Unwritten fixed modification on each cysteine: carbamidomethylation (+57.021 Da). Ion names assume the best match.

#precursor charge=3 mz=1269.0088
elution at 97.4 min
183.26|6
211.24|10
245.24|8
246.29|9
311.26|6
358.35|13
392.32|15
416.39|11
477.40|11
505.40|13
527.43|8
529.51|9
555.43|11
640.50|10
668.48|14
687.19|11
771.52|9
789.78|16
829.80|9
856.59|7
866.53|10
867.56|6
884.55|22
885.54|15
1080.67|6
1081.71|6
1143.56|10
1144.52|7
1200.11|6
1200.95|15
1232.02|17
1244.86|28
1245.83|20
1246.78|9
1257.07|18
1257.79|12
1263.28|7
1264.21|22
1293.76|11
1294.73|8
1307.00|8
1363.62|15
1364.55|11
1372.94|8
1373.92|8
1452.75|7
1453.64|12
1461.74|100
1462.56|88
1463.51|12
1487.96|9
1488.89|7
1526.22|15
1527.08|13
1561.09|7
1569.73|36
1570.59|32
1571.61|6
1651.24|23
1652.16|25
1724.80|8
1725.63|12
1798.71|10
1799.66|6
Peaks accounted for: y2 246.29, y4 416.39, y5 529.51, y11 1244.86, y12 1372.94, y12²⁺ 687.19, y13 1487.96, y15²⁺ 829.80, y21²⁺ 1143.56, y22²⁺ 1200.11, y23²⁺ 1257.07, y25²⁺ 1363.62, y27²⁺ 1461.74, y28²⁺ 1526.22, y29²⁺ 1569.73, y30²⁺ 1651.24, y31²⁺ 1724.80, b2 211.24, b3 358.35, b4 505.40, b5 668.48, b7 884.55, b9 1080.67, b11 1293.76, b7-H2O 866.53, a2 183.26, a4 477.40, a5 640.50, a7 856.59, parent-H2O³⁺ 1263.28, b7-H2O M+1 867.56, b7 M+1 885.54, y11 M+1 1245.83, b11 M+1 1294.73, y12 M+1 1373.92, y13 M+1 1488.89
Likeliest peptide: LPFFYSEPVNVLNGLEVNDAVDKPQEFTIIAVVK
Est. probability: 99%
Also possible: none
Chemical formula: C178H274N40O52 | Bonds covered: 17 of 33 | Residues whose order the peaks leave open: L1-P2, P8-V9, N10-V11, G14-D19, A20-V21, P24-I29, A31-V32, V33-K34

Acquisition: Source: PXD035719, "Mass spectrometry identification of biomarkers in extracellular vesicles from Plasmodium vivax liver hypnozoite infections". Sample conditions: material: plasma extracellular vesicles. The digesting enzyme was trypsin. These are HCD spectra acquired on Orbitrap Fusion Lumos. Low-resolution MS/MS; allow 0.5 m/z on fragment masses.